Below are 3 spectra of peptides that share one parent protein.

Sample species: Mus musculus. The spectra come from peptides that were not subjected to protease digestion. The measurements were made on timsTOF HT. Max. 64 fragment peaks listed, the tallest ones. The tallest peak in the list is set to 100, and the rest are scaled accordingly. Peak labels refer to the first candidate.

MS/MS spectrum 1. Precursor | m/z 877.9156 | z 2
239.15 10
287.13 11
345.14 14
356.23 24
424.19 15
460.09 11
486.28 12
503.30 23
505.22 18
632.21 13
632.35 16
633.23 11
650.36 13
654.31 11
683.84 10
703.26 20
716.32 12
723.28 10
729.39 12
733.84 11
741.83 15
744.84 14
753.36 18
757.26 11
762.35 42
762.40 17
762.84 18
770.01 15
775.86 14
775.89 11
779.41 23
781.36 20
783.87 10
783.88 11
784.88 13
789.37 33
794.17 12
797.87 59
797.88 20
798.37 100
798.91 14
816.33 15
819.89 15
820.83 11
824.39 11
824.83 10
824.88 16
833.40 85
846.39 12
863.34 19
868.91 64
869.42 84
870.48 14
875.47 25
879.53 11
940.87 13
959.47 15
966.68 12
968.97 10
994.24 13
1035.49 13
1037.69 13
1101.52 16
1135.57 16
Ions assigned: 505.22: y6+, 863.34: y9+, 356.23: b3+, 503.30: b4+, 650.36: b5+, 779.41: b6+, 1135.57: b9+, 654.31: b11++, 762.35: b13++, 797.87: b14++, 833.40: b15++, 239.15: b2-H2O+, 486.28: b4-NH3+, 632.35: b5-H2O+, 875.47: b7-NH3+, 753.36: b13-H2O++, 789.37: b14-NH3++, 824.39: b15-H2O++, 824.88: b15-NH3++, 868.91: prec-H2O++, 869.42: prec-NH3++, 345.14: int. GSEA, 424.19: int. FFE, 798.37: b14++ isotope
Candidates:
#1 QKVFFEINEDGSEAAA 99%

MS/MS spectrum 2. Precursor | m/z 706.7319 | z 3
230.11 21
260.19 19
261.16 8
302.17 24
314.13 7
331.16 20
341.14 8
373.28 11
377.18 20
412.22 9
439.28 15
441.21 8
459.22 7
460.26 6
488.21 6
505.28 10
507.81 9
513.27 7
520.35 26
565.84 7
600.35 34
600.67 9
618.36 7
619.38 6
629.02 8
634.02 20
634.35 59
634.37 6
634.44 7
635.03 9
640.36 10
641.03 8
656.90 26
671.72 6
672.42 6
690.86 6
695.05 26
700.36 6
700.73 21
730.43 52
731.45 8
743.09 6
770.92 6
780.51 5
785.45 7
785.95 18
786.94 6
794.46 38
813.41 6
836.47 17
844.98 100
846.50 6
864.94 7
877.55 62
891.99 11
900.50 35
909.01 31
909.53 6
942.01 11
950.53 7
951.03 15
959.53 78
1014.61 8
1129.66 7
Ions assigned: 260.19: y2+, 373.28: y3+, 520.35: y4+, 780.51: y6+, 877.55: y7+, 439.28: y7++, 1014.61: y8+, 507.81: y8++, 600.35: y10++, 656.90: y11++, 730.43: y12++, 794.46: y13++, 844.98: y14++, 909.01: y15++, 959.53: y16++, 302.17: b3+, 785.95: y13-NH3++, 836.47: y14-NH3++, 900.50: y15-NH3++, 950.53: y16-H2O++, 951.03: y16-NH3++, 412.22: b4-H2O+, 513.27: b5-H2O+, 864.94: b15-NH3++, 700.73: prec-H2O+++, 331.16: int. TQT, 377.18: int. TQF, 459.22: int. TQTQ, 460.26: int. QFLA, 505.28: int. PFLF, 618.36: int. PFLFI, 731.45: int. PFLFIL
Candidates:
#1 SLTQTQFLANHPFLFILK 99%

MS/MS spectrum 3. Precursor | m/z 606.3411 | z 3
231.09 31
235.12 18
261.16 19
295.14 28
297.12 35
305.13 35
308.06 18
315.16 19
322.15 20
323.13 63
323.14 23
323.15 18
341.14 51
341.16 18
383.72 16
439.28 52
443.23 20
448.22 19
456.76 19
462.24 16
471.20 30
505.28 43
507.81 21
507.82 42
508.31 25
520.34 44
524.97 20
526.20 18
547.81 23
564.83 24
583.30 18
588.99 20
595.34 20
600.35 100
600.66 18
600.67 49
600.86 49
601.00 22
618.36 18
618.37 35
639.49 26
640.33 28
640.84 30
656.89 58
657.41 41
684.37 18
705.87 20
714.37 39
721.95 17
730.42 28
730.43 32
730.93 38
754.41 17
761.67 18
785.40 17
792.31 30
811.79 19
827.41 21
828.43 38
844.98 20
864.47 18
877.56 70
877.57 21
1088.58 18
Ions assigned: 520.34: y4+, 877.56: y7+, 439.28: y7++, 507.81: y8++, 564.83: y9++, 600.35: y10++, 656.89: y11++, 730.42: y12++, 844.98: y14++, 341.14: b3-NH3+, 785.40: b7-H2O+, 640.33: b11-H2O++, 640.84: b11-NH3++, 714.37: b12-NH3++, 600.67: prec-NH3+++, 323.14: int. ANH, 505.28: int. PFLF, 618.36: int. PFLFI, 508.31: y8++ isotope, 730.93: y12++ isotope
Candidates:
#1 QTQFLANHPFLFILK 99%

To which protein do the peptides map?
Serpin I2 (Serpini2, Q9JK88).

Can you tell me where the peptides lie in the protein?
QKVFFEINEDGSEAAA (333-348), SLTQTQFLANHPFLFILK (359-376), QTQFLANHPFLFILK (362-376).

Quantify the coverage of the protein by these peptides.
Of 405 residues, they cover 34 (8%).